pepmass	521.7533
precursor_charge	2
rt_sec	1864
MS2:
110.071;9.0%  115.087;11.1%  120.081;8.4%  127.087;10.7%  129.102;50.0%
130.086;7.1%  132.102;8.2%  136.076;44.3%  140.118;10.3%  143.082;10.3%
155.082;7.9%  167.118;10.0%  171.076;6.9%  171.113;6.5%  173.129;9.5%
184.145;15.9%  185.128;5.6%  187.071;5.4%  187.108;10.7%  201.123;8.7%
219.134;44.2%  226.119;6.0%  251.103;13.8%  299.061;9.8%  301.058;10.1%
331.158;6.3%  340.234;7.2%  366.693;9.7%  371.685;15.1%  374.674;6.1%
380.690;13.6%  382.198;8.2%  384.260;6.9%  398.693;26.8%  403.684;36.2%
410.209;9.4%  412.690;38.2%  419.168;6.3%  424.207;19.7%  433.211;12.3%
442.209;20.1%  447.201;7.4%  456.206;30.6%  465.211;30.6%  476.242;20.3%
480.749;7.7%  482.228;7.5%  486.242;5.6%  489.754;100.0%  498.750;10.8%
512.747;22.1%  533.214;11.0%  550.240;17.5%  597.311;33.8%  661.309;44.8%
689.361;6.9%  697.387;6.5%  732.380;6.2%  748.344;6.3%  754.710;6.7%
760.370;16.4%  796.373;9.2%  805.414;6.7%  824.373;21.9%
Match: M(+15.99)RDGGKYSL [very high, 99%]
Mods: oxidation on M1
Monoisotopic mass: 1041.4913 Da
Precursor mass error: +0.7 ppm
Source protein: NCK-interacting protein with SH3 domain (NCKIPSD, Q9NZQ3)
Residues whose order the peaks leave open: M1-D3
Fragment assignments: 132.102 is y1+ | 136.076 is imm(Y) | 201.123 is y2-H2O+ | 219.134 is y2+ | 331.158 is b6++ | 382.198 is y3+ | 403.684 is b7-H2O++ | 412.690 is b7++ | 419.168 is b3+ | 447.201 is b8-H2O++ | 456.206 is b8++ | 489.754 is p-CH4SO++ | 512.747 is p-H2O++ | 533.214 is b5+ | 597.311 is b6-CH4SO+ | 661.309 is b6+ | 760.370 is b7-CH4SO+ | 796.373 is a7+ | 824.373 is b7+

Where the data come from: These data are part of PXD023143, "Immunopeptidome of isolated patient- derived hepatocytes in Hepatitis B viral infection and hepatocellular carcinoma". The sample is from Homo sapiens. Recorded for this sample: extract: HLA-I bound peptides (immunoprecipitation). Prep note: protease digestion skipped. Mass spectrometer: Orbitrap Fusion Lumos. Fragmentation method: HCD.